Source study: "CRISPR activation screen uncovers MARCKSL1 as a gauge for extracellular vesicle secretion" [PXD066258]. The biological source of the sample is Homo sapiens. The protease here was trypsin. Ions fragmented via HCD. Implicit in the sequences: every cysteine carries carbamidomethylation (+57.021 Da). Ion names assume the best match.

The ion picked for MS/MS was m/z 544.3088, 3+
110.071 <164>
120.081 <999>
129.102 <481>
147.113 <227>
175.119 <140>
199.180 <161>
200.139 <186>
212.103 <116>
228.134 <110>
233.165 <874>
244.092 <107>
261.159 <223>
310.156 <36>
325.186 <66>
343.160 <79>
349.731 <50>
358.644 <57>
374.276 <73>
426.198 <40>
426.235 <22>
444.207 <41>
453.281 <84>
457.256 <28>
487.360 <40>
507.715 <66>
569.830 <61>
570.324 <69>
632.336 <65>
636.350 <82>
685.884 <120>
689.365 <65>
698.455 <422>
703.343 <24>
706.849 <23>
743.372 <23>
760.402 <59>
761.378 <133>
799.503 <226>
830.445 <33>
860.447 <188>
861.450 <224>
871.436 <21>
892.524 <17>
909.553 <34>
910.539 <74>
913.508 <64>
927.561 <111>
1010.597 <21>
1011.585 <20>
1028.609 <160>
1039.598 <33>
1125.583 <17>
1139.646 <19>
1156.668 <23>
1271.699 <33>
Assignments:
ion	m/z
y1 +K	147.113
y3 +KV	374.276
y4 +L	487.360
y6 +PN	698.455
y6^2+	349.731
y7 +T	799.503
y8 +Q	927.561
y9 +T	1028.609
y10 +Q	1156.668
y11 +D	1271.699
y11^2+	636.350
y12^2+ +V	685.884
b2 +FI	261.159
y1-H2O	129.102
y8-H2O	909.553
y8-NH3	910.539
y9-H2O	1010.597
y9-NH3	1011.585
y10-NH3	1139.646
y10-H2O^2+	569.830
y10-NH3^2+	570.324
a2	233.165
internal NL-CO	200.139
internal PN	212.103
internal NL	228.134
internal DQ	244.092
internal PNL	325.186
internal VDQ	343.160
internal TPNL	426.235
internal VDQT	444.207
internal PNLK	453.281
Imm-F	120.081
Sequence: FIVDQTQTPNLKVK (secure)
Calculated monoisotopic mass: 1629.9090 Da
Precursor mass error: -2.7 ppm
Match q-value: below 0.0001
From protein: CLIP-associating protein 1 (CLASP1, Q7Z460)
Location: 982-995
Taxon: Homo sapiens
Measured neutral mass: 1629.905 Da
Order taken from the database: F1-I2, P9-N10, K12-V13